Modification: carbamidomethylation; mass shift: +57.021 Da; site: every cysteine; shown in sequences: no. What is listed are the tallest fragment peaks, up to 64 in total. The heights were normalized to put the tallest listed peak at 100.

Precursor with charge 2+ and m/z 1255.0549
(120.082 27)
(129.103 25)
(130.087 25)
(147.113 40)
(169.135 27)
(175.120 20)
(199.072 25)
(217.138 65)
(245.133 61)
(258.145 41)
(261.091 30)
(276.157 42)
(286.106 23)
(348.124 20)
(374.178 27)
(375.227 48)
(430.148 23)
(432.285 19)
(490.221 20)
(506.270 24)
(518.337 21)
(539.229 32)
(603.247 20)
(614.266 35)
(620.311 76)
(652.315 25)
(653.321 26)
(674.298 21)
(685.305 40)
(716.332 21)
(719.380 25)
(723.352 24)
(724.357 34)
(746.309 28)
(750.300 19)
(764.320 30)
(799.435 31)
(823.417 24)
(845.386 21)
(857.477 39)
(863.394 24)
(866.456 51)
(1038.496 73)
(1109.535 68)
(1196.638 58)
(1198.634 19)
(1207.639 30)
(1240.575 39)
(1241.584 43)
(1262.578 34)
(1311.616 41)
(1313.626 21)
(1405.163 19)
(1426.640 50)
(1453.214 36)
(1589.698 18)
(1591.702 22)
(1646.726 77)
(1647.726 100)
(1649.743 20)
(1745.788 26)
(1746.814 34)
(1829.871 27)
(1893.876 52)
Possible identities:
1. IMQ[Deamidated]SSSEVGYDAMAGDFVNMVEK - 0.99
Modifications: deamidation on Q3; Mass error: +3.7 ppm; Matched intensity: 57%; Protein's organism: Homo sapiens; Measured neutral mass: 2508.095 Da
Marked peaks:
(120.082 27) <imm. F>
(129.103 25) <y1-H2O>
(130.087 25) <y1-NH3>
(147.113 40) <y1>
(169.135 27) <?>
(175.120 20) <?>
(199.072 25) <?>
(217.138 65) <a2>
(245.133 61) <b2>
(258.145 41) <y2-H2O>
(261.091 30) <int(MQ[Deamidated])>
(276.157 42) <y2>
(286.106 23) <?>
(348.124 20) <int(MQ[Deamidated]S)>
(374.178 27) <b3>
(375.227 48) <y3>
(430.148 23) <?>
(432.285 19) <?>
(490.221 20) <?>
(506.270 24) <y4>
(518.337 21) <?>
(539.229 32) <?>
(603.247 20) <?>
(614.266 35) <?>
(620.311 76) <y5>
(652.315 25) <?>
(653.321 26) <?>
(674.298 21) <?>
(685.305 40) <?>
(716.332 21) <?>
(719.380 25) <y6>
(723.352 24) <?>
(724.357 34) <?>
(746.309 28) <b7-H2O>
(750.300 19) <?>
(764.320 30) <b7>
(799.435 31) <?>
(823.417 24) <?>
(845.386 21) <b8-H2O>
(857.477 39) <?>
(863.394 24) <b8>
(866.456 51) <y7>
(1038.496 73) <y9>
(1109.535 68) <y10>
(1196.638 58) <?>
(1198.634 19) <?>
(1207.639 30) <?>
(1240.575 39) <y11>
(1241.584 43) <y11 13C>
(1262.578 34) <?>
(1311.616 41) <y12>
(1313.626 21) <?>
(1405.163 19) <?>
(1426.640 50) <y13>
(1453.214 36) <?>
(1589.698 18) <y14>
(1591.702 22) <?>
(1646.726 77) <y15>
(1647.726 100) <y15 13C>
(1649.743 20) <?>
(1745.788 26) <y16>
(1746.814 34) <?>
(1829.871 27) <?>
(1893.876 52) <?>

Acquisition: This sample is of Homo sapiens origin. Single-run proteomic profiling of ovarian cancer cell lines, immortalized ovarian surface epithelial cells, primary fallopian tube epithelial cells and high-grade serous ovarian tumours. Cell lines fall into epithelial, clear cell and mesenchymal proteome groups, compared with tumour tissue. Sample details: material: cell line; strain: A2780. Digestion enzyme: trypsin. Dissociation method: HCD.